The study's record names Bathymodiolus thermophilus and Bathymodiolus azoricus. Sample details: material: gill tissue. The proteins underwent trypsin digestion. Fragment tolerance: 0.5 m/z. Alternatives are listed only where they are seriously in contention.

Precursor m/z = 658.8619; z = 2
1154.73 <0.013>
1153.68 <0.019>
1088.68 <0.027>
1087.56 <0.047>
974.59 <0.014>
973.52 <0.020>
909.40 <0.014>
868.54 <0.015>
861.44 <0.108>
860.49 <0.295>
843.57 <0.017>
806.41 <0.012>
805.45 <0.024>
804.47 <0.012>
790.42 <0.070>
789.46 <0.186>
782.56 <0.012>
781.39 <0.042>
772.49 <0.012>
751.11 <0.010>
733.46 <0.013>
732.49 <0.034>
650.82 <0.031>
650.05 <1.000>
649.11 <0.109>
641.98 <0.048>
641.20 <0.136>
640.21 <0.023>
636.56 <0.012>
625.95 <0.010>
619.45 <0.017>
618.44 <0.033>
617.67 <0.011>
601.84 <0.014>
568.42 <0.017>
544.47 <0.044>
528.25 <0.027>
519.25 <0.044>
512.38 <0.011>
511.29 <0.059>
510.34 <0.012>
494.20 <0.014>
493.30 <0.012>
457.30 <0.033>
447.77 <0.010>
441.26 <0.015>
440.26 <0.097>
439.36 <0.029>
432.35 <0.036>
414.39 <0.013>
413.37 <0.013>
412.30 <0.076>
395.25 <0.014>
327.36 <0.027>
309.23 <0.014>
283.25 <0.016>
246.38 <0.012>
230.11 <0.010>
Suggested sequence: QTNIAGNVSSVVK
Estimated probability: 0.99
Other contenders: n/a
Elemental formula: C55H97N17O20
Monoisotopic mass: 1315.7096 Da
Matched intensity: 74%
Cleavages seen: 8 of 12
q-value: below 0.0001
Precursor neutral mass: 1315.709 Da
Stretches of unproven order: Q1-T2, S10-K13
Assignments:
1154.73 <0.013> none
1153.68 <0.019> none
1088.68 <0.027> y11 M+1
1087.56 <0.047> y11
974.59 <0.014> y10 M+1
973.52 <0.020> y10
909.40 <0.014> none
868.54 <0.015> none
861.44 <0.108> y9 M+1
860.49 <0.295> y9
843.57 <0.017> none
806.41 <0.012> none
805.45 <0.024> none
804.47 <0.012> none
790.42 <0.070> y8 M+1
789.46 <0.186> y8
782.56 <0.012> b8-17 M+1
781.39 <0.042> b8-17
772.49 <0.012> none
751.11 <0.010> none
733.46 <0.013> y7 M+1
732.49 <0.034> y7
650.82 <0.031> none
650.05 <1.000> precursor-18^2+
649.11 <0.109> none
641.98 <0.048> none
641.20 <0.136> none
640.21 <0.023> none
636.56 <0.012> none
625.95 <0.010> none
619.45 <0.017> y6 M+1
618.44 <0.033> y6
617.67 <0.011> none
601.84 <0.014> none
568.42 <0.017> none
544.47 <0.044> y11^2+
528.25 <0.027> b5
519.25 <0.044> y5
512.38 <0.011> b5-17 M+1
511.29 <0.059> b5-17
510.34 <0.012> none
494.20 <0.014> none
493.30 <0.012> none
457.30 <0.033> b4
447.77 <0.010> none
441.26 <0.015> b4-17 M+1
440.26 <0.097> b4-17
439.36 <0.029> b4-18
432.35 <0.036> y4
414.39 <0.013> none
413.37 <0.013> none
412.30 <0.076> none
395.25 <0.014> none
327.36 <0.027> none
309.23 <0.014> none
283.25 <0.016> none
246.38 <0.012> none
230.11 <0.010> none